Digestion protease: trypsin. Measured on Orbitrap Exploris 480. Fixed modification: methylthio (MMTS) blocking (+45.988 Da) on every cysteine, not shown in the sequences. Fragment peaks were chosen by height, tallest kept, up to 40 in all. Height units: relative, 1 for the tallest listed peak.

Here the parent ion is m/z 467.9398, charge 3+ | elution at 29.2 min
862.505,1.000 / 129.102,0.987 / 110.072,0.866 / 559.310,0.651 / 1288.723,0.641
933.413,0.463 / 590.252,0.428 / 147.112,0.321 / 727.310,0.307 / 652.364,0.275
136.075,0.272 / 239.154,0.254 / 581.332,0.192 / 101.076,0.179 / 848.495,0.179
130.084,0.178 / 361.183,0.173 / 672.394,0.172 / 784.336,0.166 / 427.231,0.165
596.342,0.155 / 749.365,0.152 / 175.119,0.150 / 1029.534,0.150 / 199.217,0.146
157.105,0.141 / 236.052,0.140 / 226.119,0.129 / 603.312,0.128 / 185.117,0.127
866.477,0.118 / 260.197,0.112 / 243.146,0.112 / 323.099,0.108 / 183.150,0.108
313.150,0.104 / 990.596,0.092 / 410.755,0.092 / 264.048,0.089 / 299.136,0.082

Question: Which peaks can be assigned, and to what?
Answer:
ion	m/z
y1+	147.11
y2+	260.20
y5+	581.33
y6+	652.36
y8+	862.51
y9+	990.60
y11++	596.34
y12+	1288.72
y1-H2O+	129.10
y1-NH3+	130.08
a2+	183.15
internal PSN	299.14
internal PSNK	427.23
internal PLASAY	603.31
immonium Y	136.08

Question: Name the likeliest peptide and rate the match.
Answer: IPSNKPLASAYIK 0.99

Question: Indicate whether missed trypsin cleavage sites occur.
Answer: None.

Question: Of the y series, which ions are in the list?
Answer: y1, y2, y5, y6, y8, y9, y11 and y12.

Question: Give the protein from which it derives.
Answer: Guanylate cyclase (EOD39_8564, A0A662YZ26, Acipenser ruthenus), residues 1962 to 1974 (other genes whose proteins hold it: 1).

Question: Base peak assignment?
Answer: m/z 862.505 is y8+: the last 8 residues (PLASAYIK), charge 1+.